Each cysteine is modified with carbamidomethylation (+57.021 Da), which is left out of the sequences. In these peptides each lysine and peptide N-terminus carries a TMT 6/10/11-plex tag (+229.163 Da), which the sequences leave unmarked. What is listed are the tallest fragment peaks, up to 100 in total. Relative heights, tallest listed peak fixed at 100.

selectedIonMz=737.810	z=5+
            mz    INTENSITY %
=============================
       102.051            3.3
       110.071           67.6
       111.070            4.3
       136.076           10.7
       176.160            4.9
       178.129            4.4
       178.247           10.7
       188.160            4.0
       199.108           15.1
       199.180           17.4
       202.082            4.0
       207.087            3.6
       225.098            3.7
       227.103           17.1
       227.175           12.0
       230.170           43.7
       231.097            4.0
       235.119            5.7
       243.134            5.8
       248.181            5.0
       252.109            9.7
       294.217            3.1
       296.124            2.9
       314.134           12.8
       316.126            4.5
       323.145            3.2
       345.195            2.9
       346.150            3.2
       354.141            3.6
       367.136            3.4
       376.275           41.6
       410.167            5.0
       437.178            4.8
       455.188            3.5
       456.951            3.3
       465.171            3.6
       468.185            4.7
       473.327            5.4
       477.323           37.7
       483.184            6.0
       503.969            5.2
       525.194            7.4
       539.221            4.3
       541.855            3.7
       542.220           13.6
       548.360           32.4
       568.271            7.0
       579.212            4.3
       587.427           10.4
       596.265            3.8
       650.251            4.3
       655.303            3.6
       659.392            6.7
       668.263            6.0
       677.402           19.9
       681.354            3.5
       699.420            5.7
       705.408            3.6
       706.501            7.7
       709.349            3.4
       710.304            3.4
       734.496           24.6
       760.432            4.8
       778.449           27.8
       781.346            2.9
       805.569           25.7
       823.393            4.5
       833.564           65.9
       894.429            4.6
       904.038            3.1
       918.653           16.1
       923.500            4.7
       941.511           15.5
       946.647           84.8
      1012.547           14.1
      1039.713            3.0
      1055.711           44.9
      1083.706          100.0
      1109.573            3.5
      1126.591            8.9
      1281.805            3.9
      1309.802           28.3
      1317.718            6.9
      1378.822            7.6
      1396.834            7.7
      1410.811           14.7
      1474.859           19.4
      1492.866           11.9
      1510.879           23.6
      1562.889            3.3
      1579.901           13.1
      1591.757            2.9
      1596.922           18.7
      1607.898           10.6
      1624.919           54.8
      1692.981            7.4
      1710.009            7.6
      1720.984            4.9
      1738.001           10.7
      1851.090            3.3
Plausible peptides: {"KFVIHPESNNLIIIETDHNAYTEATK": 0.99}
Mods: only the fixed ones
Chemical formula: C158[13C]12H269N38[15N]3O49
Monoisotopic mass: 3684.0131 Da
Explained intensity: 82%
Bonds covered: 19 of 25
Organism: Homo sapiens
Measured neutral mass: 3684.014 Da
Labelled peaks:
ion	m/z
imm(H)	110.071
imm(Y)	136.076
PE-28 internal	199.108
LI-28 internal	199.180
SN internal	202.082
PE internal	227.103
LI internal	227.175
intact tag	230.170
ET internal	231.097
HP internal	235.119
IE internal	243.134
HN internal	252.109
b1^2	294.217
PES-18 internal	296.124
PES internal	314.134
SNN internal	316.126
HNA internal	323.145
TDH internal	354.141
DHN internal	367.136
y1	376.275
TDHN internal	468.185
y2	477.323
ETDH internal	483.184
PESNN internal	542.220
y3	548.360
b1	587.427
PESNNL internal	655.303
y4-18	659.392
y4	677.402
a2	706.501
b2	734.496
y5-18	760.432
y5	778.449
a3	805.569
b3	833.564
a4	918.653
y6-18	923.500
y6	941.511
b4	946.647
y7	1012.547
a5	1055.711
b5	1083.706
y8-17	1109.573
y8	1126.591
a7	1281.805
b7	1309.802
b8-18	1378.822
b8	1396.834
b9-18	1492.866
b9	1510.879
a10	1596.922
b10-17	1607.898
b10	1624.919
a11	1710.009
b11-17	1720.984
b11	1738.001
b12	1851.090

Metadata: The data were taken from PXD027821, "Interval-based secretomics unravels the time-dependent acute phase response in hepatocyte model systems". The sample under study is from Homo sapiens. Recorded for this sample: material: secretome (cell culture supernatant). Protein digestion was performed with trypsin. Note that the instrument was Q Exactive.